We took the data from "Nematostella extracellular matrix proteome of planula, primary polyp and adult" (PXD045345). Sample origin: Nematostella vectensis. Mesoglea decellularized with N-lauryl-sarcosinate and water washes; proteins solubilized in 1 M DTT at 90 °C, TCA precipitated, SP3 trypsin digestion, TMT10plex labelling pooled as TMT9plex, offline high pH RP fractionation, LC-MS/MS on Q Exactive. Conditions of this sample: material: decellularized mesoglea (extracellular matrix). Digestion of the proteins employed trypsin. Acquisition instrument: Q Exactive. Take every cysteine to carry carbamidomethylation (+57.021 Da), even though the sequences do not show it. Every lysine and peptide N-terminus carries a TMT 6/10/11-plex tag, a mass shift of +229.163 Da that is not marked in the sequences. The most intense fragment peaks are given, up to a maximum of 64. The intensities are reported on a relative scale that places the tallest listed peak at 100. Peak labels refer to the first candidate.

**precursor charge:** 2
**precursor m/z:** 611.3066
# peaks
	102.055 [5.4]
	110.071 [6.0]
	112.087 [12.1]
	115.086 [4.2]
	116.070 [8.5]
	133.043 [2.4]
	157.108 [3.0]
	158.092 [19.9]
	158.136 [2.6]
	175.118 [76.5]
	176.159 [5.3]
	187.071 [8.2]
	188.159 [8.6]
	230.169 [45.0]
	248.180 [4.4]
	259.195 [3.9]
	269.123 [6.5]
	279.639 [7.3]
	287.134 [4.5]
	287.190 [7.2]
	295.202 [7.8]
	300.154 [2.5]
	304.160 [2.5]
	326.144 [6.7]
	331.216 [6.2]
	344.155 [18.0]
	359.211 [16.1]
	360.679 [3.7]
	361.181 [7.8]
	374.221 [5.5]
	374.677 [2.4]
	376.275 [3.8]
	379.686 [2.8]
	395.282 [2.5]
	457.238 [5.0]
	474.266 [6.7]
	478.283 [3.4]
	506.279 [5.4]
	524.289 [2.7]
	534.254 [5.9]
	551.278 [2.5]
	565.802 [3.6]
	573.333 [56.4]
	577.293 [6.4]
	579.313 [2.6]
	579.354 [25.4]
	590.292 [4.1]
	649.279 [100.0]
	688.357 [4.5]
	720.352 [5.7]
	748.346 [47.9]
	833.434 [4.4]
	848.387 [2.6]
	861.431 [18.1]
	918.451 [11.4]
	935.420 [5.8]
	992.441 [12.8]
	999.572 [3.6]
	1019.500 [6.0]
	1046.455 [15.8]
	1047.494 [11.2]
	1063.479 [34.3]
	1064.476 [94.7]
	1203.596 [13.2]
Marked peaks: 175.12 [y1] | 304.16 [y2] | 361.18 [y3] | 474.27 [y4] | 573.33 [y5] | 688.36 [y6] | 848.39 [y7] | 935.42 [y8] | 287.19 [b1] | 374.22 [b2] | 534.25 [b3] | 649.28 [b4] | 748.35 [b5] | 861.43 [b6] | 918.45 [b7] | 1047.49 [b8] | 157.11 [y1-H2O] | 158.09 [y1-NH3] | 287.13 [y2-NH3] | 344.16 [y3-NH3] | 457.24 [y4-NH3] | 259.20 [a1] | 720.35 [a5] | 833.43 [a6] | 1019.50 [a8] | 187.07 [internal GE] | 300.15 [internal IGE] | 102.06 [imm E] | 112.09 [imm R-NH3] | 133.04 [imm C(cam)] | 230.17 [whole tag]
First choice: GSCDVIGER
Confidence in the match: 0.99
Runners-up: nothing close
Modified residues: only the fixed ones; Formula: C46[13C]4H85N14[15N]O18S; Theoretical neutral mass: 1220.6022 Da; Error: -2.9 ppm; Share of listed intensity explained: 61%; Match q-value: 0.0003; From protein: Fibronectin type-III domain-containing protein (NEMVEDRAFT_v1g242265, A7S1W3); Organism: Nematostella vectensis